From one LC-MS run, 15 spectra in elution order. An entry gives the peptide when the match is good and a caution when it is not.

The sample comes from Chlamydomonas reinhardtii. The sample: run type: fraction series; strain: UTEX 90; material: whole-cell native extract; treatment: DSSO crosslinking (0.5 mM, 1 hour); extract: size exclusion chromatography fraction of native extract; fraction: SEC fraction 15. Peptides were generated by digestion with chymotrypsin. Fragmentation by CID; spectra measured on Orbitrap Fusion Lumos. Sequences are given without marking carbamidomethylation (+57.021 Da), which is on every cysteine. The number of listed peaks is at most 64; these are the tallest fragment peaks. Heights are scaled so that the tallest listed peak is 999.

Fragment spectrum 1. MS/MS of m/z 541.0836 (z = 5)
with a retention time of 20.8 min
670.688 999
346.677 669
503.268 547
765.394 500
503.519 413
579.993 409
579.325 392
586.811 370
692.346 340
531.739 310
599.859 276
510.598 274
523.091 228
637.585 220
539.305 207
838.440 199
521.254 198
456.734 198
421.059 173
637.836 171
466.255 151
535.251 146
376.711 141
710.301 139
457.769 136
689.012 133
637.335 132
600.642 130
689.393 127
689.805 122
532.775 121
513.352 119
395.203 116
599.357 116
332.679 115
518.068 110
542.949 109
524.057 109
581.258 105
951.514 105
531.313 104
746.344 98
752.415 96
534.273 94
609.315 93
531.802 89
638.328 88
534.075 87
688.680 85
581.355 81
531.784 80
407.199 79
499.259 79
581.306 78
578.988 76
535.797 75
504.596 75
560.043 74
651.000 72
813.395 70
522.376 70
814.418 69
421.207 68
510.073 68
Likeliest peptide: HRTAPEPITRSGPEPPPENVNRLH [strong]
Peaks accounted for: 346.68 is b(6)^2+, 376.71 is y(6)^2+, 395.20 is b(7)^2+, 421.21 is internal PEPP, 466.26 is b(4), 510.60 is b(14)^3+, 535.25 is internal PPPEN, 539.31 is y(4), 542.95 is b(15)^3+, 586.81 is y(10)^2+, 600.64 is y(16)^3+, 670.69 is y(18)^3+, 688.68 is b(19)^3+, 689.01 is b(19)^3+ iso1, 692.35 is b(6), 752.42 is y(6), 765.39 is b(14)^2+

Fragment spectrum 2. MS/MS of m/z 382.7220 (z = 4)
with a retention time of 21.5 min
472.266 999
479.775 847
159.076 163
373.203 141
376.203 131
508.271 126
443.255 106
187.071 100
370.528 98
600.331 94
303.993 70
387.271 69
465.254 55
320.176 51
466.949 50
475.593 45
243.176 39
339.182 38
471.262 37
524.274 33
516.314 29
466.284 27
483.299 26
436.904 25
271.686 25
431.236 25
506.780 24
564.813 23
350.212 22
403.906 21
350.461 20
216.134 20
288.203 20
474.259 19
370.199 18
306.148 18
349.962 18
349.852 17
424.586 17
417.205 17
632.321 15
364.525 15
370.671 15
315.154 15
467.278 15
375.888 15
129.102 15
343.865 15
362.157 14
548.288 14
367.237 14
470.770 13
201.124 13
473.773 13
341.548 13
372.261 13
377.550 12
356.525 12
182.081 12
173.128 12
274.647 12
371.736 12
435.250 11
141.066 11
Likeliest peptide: ISKAIGPNAKIERM [very strong]
Peaks accounted for: 173.13 is a(2), 201.12 is b(2), 274.65 is y(4)^2+, 320.18 is y(8)^3+, 339.18 is y(9)^3+, 431.24 is y(7)^2+, 443.26 is y(12)^3+, 472.27 is y(13)^3+, 508.27 is y(9)^2+, 548.29 is y(4), 564.81 is y(10)^2+, 600.33 is y(11)^2+

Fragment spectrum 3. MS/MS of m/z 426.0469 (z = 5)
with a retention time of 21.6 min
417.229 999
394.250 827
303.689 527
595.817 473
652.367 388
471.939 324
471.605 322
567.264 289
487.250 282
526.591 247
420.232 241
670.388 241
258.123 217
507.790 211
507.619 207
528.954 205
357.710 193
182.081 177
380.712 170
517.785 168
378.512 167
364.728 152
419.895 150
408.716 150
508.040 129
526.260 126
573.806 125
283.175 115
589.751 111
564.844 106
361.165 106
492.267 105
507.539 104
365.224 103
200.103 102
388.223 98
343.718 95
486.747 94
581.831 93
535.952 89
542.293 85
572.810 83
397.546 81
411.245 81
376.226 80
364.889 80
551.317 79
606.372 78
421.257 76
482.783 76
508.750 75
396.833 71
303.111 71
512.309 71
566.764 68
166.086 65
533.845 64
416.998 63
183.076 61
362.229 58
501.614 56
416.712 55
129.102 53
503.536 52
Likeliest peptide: VKKSVGDLHKADLEGKRVF [strong]
Peaks accounted for: 166.09 is y(1), 303.69 is y(5)^2+, 357.71 is b(7)^2+, 364.89 is b(10)^3+, 365.22 is b(10)^3+ iso1, 388.22 is y(10)^3+, 421.26 is y(3), 471.61 is y(12)^3+, 471.94 is y(12)^3+ iso1, 482.78 is b(9)^2+, 507.62 is b(14)^3+, 517.79 is y(9)^2+, 528.95 is y(14)^3+, 581.83 is y(10)^2+, 606.37 is y(5)

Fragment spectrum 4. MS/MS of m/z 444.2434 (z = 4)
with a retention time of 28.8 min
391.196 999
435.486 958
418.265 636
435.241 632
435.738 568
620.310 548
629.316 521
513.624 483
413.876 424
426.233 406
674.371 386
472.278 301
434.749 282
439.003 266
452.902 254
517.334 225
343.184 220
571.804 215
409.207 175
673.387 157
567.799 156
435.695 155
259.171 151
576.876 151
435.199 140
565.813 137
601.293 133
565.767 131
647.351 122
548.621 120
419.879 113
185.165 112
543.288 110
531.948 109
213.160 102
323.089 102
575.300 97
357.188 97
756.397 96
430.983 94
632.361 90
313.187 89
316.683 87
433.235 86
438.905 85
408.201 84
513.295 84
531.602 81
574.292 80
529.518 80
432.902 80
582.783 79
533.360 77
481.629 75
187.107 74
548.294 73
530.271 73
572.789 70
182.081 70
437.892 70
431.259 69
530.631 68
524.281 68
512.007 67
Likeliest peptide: KMISPSNREVDVGKTL [strong]
Peaks accounted for: 259.17 is y(5)^2+, 316.68 is y(6)^2+, 418.27 is y(4), 419.88 is b(11)^3+, 438.91 is y(12)^3+, 452.90 is b(12)^3+, 517.33 is y(5), 548.29 is b(15)^3+, 565.81 is y(10)^2+, 571.80 is b(10)^2+, 620.31 is b(11)-H2O^2+, 629.32 is b(11)^2+, 632.36 is y(6)

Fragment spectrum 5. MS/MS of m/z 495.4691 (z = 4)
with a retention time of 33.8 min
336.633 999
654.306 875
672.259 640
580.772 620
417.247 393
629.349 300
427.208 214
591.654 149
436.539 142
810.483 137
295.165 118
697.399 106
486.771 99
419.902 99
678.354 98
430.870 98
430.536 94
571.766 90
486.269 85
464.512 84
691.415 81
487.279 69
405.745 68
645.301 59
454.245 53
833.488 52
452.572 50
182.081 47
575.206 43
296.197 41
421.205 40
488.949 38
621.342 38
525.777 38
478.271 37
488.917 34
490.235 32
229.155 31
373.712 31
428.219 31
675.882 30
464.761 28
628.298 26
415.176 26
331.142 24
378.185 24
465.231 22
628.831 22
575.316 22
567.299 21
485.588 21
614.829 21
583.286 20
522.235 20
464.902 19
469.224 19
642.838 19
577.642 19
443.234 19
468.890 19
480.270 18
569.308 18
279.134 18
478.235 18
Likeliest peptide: DAGMKRADVDTFPCCVH [strong]
Peaks accounted for: 336.63 is y(5)^2+, 415.18 is y(3), 436.54 is b(12)^3+, 468.89 is b(13)^3+, 469.22 is b(13)^3+ iso1, 487.28 is internal MKRA, 522.24 is b(14)^3+, 571.77 is b(11)-H2O^2+, 575.21 is y(4), 580.77 is b(11)^2+, 645.30 is b(12)-H2O^2+, 654.31 is b(12)^2+, 672.26 is y(5)

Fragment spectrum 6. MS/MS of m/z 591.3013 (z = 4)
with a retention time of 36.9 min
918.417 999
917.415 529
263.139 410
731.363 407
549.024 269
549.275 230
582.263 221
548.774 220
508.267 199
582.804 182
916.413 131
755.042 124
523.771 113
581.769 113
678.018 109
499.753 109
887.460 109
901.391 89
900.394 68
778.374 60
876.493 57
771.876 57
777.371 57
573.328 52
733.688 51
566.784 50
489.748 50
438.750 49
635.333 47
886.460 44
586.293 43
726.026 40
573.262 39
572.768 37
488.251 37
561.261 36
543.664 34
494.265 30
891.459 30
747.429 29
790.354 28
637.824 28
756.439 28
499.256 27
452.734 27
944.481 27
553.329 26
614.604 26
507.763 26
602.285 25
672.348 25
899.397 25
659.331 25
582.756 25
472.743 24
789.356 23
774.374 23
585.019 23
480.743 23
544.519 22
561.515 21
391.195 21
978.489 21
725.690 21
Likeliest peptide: VACQESTIAKDIAASSSGSAPRR [strong]
Peaks accounted for: 452.73 is y(9)^2+, 488.25 is y(10)^2+, 523.77 is y(11)^2+, 548.77 is y(21)^4+, 549.02 is y(21)^4+ iso1, 549.28 is y(21)^4+ iso2, 602.29 is b(11)^2+, 635.33 is y(19)^3+, 637.82 is y(13)^2+, 678.02 is y(20)^3+, 731.36 is y(21)^3+, 755.04 is y(22)^3+

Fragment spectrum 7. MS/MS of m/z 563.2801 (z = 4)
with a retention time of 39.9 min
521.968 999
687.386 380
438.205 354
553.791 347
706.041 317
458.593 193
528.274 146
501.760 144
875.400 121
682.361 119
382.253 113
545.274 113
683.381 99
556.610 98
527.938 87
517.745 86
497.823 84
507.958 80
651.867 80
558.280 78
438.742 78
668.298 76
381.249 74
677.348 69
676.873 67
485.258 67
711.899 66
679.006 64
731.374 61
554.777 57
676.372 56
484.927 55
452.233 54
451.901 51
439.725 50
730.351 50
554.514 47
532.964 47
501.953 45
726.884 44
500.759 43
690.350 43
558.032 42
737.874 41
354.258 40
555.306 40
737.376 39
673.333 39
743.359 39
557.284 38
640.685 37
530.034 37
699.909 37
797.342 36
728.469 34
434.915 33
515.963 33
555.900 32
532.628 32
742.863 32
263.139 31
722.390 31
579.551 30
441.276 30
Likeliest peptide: unknown

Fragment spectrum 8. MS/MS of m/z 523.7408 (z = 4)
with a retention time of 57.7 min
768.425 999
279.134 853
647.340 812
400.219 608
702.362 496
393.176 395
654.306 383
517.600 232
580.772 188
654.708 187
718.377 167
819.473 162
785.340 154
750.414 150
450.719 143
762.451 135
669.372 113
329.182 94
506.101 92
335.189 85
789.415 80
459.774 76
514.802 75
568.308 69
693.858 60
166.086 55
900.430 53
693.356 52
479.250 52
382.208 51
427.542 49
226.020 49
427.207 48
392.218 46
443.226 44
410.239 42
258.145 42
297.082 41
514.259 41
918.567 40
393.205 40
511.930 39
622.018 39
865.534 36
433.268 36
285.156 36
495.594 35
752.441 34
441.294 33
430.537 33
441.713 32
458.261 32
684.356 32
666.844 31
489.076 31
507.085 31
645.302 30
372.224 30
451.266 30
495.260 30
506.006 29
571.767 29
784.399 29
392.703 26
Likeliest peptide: DAGMKRADVDTFPCCVHL [weak]
Peaks accounted for: 393.18 is y(6)^2+, 571.77 is b(11)-H2O^2+, 580.77 is b(11)^2+, 645.30 is b(12)-H2O^2+, 654.31 is b(12)^2+, 785.34 is y(6)

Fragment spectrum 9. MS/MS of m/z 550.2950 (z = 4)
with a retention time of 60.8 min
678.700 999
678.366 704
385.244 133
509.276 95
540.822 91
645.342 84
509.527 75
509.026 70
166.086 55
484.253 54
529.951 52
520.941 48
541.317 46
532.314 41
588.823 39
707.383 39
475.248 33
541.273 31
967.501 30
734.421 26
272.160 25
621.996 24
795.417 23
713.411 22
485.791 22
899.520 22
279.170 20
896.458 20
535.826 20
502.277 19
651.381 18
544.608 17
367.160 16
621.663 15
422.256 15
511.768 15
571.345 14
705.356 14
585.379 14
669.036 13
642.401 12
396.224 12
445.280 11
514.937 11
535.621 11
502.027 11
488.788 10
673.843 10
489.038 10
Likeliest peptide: unknown

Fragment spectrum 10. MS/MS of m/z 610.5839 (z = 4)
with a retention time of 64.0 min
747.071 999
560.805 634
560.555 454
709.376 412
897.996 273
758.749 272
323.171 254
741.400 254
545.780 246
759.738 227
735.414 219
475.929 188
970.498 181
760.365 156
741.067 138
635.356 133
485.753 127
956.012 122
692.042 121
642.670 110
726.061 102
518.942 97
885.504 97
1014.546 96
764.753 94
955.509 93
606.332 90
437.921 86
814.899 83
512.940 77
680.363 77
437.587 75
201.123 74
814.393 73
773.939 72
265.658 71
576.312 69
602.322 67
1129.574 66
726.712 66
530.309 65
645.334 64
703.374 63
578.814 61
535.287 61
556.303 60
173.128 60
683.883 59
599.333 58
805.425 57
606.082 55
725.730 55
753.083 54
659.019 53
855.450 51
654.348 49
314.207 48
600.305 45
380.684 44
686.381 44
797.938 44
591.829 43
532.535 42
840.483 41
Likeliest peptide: SIISIKQDEDKIVPIDDHKVF [very strong]
Peaks accounted for: 173.13 is a(2), 201.12 is b(2), 265.66 is y(4)^2+, 314.21 is b(3), 323.17 is y(5)^2+, 380.68 is y(6)^2+, 437.59 is y(11)^3+, 437.92 is y(11)^3+ iso1, 475.93 is y(12)^3+, 485.75 is y(8)^2+, 518.94 is y(13)^3+, 530.31 is y(4), 535.29 is y(9)^2+, 560.56 is y(19)^4+, 560.81 is y(19)^4+ iso1, 591.83 is y(10)^2+, 606.08 is precursor-H2O^4+, 606.33 is precursor-NH3^4+, 642.67 is y(16)^3+, 645.33 is y(5), 680.36 is y(17)^3+, 709.38 is y(18)^3+, 725.73 is b(19)^3+, 726.06 is b(19)^3+ iso1, 735.41 is b(13)^2+, 747.07 is y(19)^3+, 758.75 is b(20)^3+, 760.37 is y(6), 840.48 is b(15)^2+, 885.50 is b(8), 898.00 is b(16)^2+, 955.51 is b(17)^2+, 956.01 is b(17)^2+ iso1, 970.50 is y(8), 1014.55 is b(9), 1129.57 is b(10)

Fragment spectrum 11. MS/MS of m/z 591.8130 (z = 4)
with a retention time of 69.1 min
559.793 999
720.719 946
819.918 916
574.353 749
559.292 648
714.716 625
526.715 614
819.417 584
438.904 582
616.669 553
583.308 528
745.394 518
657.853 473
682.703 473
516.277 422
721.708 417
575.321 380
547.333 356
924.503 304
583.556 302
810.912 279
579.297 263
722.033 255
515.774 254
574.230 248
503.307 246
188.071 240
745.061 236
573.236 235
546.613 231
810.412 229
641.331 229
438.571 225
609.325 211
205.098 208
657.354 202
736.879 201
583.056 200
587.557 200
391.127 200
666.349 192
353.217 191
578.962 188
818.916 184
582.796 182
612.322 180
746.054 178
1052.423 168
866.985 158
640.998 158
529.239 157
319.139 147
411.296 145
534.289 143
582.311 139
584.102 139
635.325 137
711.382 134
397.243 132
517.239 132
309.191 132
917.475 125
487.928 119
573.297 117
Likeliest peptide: IAAVKHLESVIETRNADPTNW [weak]
Peaks accounted for: 205.10 is y(1), 319.14 is y(2), 517.24 is y(4), 529.24 is y(9)-NH3^2+, 587.56 is precursor-NH3^4+, 616.67 is b(17)^3+, 682.70 is b(19)^3+, 720.72 is b(20)^3+, 866.99 is b(16)^2+, 924.50 is b(17)^2+

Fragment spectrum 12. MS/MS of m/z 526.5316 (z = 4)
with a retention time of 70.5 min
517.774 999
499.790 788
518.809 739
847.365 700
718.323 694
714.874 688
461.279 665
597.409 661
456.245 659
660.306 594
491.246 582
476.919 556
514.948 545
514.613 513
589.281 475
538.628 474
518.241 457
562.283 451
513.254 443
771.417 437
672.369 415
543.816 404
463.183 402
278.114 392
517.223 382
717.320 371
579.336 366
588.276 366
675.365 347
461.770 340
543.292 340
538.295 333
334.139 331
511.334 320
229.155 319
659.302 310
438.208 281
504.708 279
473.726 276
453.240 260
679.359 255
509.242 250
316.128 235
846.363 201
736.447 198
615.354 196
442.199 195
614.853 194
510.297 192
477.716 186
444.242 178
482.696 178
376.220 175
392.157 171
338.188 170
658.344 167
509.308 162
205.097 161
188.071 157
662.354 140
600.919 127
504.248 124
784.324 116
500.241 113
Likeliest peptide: AGKDTSSLDAAIRAALADGKAT [strong]
Peaks accounted for: 338.19 is y(7)^2+, 376.22 is y(4), 438.21 is b(9)^2+, 453.24 is b(14)^3+, 473.73 is b(10)^2+, 476.92 is b(15)^3+, 491.25 is y(5), 500.24 is b(11)-H2O^2+, 509.24 is b(11)^2+, 514.61 is b(16)^3+, 514.95 is b(16)^3+ iso1, 538.30 is b(17)^3+, 538.63 is b(17)^3+ iso1, 543.82 is y(11)^2+, 562.28 is y(6), 579.34 is y(12)^2+, 614.85 is y(13)^2+, 615.35 is y(13)^2+ iso1, 658.34 is y(7)-NH3, 672.37 is y(14)^2+, 675.37 is y(7), 679.36 is b(14)^2+, 714.87 is b(15)^2+, 771.42 is b(16)^2+

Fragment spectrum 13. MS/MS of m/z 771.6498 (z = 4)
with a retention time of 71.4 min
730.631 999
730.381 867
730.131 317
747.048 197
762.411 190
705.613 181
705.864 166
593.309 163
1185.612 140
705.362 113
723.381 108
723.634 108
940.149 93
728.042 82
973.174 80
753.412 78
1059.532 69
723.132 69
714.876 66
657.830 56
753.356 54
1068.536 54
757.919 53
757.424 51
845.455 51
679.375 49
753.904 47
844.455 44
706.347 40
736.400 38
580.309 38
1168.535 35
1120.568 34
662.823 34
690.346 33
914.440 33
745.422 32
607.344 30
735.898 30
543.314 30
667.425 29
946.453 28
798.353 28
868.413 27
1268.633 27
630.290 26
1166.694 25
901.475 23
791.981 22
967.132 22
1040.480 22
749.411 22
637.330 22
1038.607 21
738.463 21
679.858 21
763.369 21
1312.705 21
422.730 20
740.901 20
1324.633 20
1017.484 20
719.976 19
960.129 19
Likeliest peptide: VRRPM[+15.9949]PAPGDAAYQELTGAALGPPQEKVF with an M+1 precursor [very weak]
Peaks accounted for: 422.73 is y(7)^2+, 580.31 is internal PPQEK, 679.38 is internal PPQEKV, 690.35 is b(20)^3+, 728.04 is b(21)^3+, 730.38 is y(6)-NH3, 736.40 is b(6)-NH3, 747.05 is b(22)^3+, 753.41 is b(6), 844.46 is y(7), 845.46 is y(7) iso1, 901.48 is y(8), 940.15 is b(27)^3+, 973.17 is b(28)^3+

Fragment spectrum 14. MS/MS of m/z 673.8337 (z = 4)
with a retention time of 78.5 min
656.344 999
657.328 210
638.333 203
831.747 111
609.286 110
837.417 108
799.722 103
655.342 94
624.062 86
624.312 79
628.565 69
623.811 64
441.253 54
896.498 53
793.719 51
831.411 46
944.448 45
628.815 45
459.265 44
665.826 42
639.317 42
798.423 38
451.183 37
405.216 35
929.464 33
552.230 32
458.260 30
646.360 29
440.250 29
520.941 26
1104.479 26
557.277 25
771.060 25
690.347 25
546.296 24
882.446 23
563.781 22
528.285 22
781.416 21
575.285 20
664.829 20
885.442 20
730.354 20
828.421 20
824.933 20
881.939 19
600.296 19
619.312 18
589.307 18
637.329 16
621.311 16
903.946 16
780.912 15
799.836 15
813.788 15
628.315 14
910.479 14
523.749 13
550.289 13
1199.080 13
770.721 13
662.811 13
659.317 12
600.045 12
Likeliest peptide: unknown

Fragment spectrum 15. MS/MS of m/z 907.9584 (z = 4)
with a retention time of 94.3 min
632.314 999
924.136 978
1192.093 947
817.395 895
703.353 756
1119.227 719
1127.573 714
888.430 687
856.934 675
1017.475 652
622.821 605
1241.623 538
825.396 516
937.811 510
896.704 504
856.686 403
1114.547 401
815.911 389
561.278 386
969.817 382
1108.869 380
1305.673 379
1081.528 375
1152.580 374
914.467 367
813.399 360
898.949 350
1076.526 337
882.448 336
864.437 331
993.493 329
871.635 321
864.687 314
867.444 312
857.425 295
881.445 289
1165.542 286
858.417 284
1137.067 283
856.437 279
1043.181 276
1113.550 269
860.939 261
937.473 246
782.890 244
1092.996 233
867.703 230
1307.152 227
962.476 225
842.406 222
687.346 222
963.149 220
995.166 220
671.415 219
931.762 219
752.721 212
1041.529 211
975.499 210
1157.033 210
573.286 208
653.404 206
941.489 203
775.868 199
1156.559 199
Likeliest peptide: TAVLDELDQLGSEGARRVEVDEVKEANAAAREW with an M+2 precursor [very strong]
Peaks accounted for: 561.28 is y(4), 573.29 is y(10)^2+, 622.82 is y(11)^2+, 632.31 is y(5), 687.35 is y(12)^2+, 703.35 is y(6), 752.72 is y(20)^3+, 817.40 is y(7), 857.43 is b(8), 864.44 is y(31)^4+, 864.69 is y(31)^4+ iso1, 881.45 is y(24)^3+, 888.43 is y(8), 924.14 is y(25)^3+, 937.47 is b(26)^3+, 937.81 is b(26)^3+ iso1, 962.48 is y(26)^3+, 975.50 is b(27)^3+, 1017.48 is y(9), 1043.18 is y(28)^3+, 1081.53 is y(29)^3+, 1119.23 is y(30)^3+, 1127.57 is b(21)^2+, 1192.09 is b(22)^2+, 1241.62 is b(23)^2+, 1305.67 is b(24)^2+